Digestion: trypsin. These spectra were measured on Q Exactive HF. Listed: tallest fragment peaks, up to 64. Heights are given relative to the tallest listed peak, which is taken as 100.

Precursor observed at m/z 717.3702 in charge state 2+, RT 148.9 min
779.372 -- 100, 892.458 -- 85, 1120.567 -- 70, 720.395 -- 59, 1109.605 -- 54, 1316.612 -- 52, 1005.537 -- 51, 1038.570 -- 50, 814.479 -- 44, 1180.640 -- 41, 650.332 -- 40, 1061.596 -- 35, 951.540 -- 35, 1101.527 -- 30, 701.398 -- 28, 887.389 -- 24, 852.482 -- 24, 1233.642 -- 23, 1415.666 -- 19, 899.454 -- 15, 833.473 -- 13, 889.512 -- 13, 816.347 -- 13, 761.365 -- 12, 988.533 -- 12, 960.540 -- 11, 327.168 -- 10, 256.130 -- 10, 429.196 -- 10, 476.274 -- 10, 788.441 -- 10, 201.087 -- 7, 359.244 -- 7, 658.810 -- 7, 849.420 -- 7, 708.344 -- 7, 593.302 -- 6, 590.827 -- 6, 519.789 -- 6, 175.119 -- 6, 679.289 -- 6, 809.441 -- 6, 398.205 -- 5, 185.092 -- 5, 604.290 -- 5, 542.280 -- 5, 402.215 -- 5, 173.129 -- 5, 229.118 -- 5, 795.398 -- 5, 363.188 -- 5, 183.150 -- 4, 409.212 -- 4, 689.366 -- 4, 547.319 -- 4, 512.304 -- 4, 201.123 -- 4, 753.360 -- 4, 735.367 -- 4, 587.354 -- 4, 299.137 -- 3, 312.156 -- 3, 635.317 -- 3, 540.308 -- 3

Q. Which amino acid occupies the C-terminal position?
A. Residue: arginine (R).

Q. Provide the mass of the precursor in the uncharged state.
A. 1432.726 Da, which is the difference m/z − 1.00728 multiplied by 2.

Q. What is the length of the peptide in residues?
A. A total of 13 residues.

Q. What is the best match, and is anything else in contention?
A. AELDLIEGSMTVR
Probability: 99%

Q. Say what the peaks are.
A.
175.119	y1
201.087	b2
429.196	b4
542.280	b5
593.302	y5
650.332	y6
761.365	y7-H2O
779.372	y7
892.458	y8
1005.537	y9
1120.567	y10
1233.642	y11

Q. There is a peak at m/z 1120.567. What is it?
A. m/z 1120.567 corresponds to y10, i.e. the last 10 residues (DLIEGSMTVR), charge 1+.

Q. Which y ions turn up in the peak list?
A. y1, y5, y6, y7, y8, y9, y10 and y11.

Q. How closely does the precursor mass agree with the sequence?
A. Since the calculated m/z is 717.3689, the error works out to +1.9 ppm.